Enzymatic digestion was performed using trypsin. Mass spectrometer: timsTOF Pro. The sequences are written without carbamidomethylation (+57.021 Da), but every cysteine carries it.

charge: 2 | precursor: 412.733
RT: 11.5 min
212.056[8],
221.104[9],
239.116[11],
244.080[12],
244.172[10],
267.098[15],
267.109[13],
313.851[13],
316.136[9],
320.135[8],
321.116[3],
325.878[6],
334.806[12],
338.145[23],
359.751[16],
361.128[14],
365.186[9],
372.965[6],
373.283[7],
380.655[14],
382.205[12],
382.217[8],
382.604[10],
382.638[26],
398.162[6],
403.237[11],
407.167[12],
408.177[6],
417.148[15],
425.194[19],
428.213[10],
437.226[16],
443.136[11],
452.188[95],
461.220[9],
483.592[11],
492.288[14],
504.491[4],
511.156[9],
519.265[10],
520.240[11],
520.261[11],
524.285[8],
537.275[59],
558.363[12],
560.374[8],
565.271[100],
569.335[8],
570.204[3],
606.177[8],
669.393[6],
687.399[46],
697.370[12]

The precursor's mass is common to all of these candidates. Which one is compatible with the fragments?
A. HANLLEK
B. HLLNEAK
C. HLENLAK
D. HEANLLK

Candidate D.

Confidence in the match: 95%
What each peak is:
565.271	b5
452.188	b4
537.275	a5
687.399	y6
338.145	b3
267.109	b2
558.363	y5
239.116	a2
428.213	int EANL
320.135	b3-H2O
373.283	y3
669.393	y6-H2O